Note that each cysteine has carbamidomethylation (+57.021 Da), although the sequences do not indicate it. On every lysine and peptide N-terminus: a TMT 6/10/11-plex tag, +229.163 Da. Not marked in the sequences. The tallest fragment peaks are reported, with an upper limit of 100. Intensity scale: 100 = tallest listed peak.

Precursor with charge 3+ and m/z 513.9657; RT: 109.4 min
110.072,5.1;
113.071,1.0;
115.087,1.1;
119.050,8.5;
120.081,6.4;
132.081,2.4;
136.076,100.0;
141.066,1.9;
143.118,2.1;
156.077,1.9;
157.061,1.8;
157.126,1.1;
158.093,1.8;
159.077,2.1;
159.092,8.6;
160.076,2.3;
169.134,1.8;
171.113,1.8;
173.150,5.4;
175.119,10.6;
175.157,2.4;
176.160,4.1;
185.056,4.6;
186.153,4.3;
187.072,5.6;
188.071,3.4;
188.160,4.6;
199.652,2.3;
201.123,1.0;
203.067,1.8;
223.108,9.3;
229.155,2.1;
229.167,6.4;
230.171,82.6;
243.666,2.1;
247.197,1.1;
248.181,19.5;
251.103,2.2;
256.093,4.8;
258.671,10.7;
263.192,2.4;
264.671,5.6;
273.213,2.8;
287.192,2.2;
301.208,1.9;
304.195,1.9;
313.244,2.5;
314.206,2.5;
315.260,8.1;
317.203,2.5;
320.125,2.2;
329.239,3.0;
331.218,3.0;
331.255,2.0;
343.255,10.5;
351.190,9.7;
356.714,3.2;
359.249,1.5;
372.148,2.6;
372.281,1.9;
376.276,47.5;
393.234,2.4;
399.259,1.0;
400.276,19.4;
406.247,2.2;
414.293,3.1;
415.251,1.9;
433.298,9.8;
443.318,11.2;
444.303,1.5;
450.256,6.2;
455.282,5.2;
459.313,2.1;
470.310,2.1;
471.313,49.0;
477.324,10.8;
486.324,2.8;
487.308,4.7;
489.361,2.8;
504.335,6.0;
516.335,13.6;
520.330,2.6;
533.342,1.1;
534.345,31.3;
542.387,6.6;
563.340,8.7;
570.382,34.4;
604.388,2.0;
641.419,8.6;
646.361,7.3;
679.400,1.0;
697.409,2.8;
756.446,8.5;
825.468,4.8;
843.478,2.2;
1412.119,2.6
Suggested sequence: LGAVADSYGTK
How sure: almost certain
PTMs: only the fixed ones
Monoisotopic mass: 1538.8710 Da
Bonds covered: 10 of 10
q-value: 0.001
From protein: Uncharacterized protein (EMIHUDRAFT_457790, R1CMY0)
Residues: 187-197
Protein's organism: Emiliania huxleyi
Order not shown by the fragments: none
Assigned peaks: 136.076: Imm-Y, 230.171: intact tag, 471.313: b3, 376.276: y1, 570.382: b4, 534.345: y3, 400.276: b2, 516.335: y3-H2O, 443.318: a3, 477.324: y2, 258.671: y3-H2O^2, 343.255: b1, 223.108: int. SY-CO, 641.419: b5, 756.446: b6, 315.260: a1, 542.387: a4, 187.072: int. AD, 825.468: b7-H2O, 185.056: int. DS-H2O, 697.409: y4, 843.478: b7, 251.103: int. SY, 159.077: int. GT, 459.313: y2-H2O, 143.118: int. AV-CO, 141.066: int. GT-H2O, 372.281: a2, 203.067: int. DS, 171.113: int. AV, 359.249: y1-NH3, 679.400: y4-H2O

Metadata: Species: Emiliania huxleyi. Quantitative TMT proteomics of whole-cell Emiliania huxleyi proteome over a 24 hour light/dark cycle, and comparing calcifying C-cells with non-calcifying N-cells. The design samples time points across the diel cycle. The protease here was trypsin. Spectra were acquired by HCD fragmentation; the instrument was Q Exactive HF.